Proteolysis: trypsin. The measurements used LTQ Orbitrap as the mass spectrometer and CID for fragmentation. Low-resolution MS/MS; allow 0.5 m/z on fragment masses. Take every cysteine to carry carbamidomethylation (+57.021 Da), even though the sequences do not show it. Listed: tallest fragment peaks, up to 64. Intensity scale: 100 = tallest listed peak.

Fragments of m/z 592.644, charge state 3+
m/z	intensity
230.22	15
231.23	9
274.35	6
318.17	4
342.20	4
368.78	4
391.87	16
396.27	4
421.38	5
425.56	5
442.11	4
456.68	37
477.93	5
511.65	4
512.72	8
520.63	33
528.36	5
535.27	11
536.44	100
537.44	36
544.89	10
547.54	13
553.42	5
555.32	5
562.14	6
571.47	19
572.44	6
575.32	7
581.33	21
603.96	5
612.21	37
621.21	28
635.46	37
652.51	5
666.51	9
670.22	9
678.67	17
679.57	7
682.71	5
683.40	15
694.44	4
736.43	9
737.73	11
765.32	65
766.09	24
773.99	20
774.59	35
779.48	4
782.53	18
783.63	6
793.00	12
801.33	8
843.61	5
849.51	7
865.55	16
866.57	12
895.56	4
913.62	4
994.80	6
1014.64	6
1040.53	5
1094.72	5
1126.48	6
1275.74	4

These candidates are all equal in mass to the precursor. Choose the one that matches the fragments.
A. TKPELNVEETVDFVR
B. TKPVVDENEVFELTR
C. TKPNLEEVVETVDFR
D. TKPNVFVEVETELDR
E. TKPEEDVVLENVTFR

Answer A: TKPELNVEETVDFVR. Count of matched b and y ions: 24 for A, 5 for B, 13 for C, 6 for D and 5 for E.

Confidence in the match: high, 99%
Peaks accounted for: 274.35 -> y2, 421.38 -> y3, 536.44 -> y4, 635.46 -> y5, 736.43 -> y6, 368.78 -> y6^2, 865.55 -> y7, 547.54 -> y9^2, 773.99 -> y13^2, 230.22 -> b2, 683.40 -> b6, 782.53 -> b7, 391.87 -> b7^2, 456.68 -> b8^2, 1040.53 -> b9, 520.63 -> b9^2, 571.47 -> b10^2, 621.21 -> b11^2, 678.67 -> b12^2, 666.51 -> b6-NH3, 612.21 -> b11-H2O^2, 537.44 -> y4 isotope, 783.63 -> b7 isotope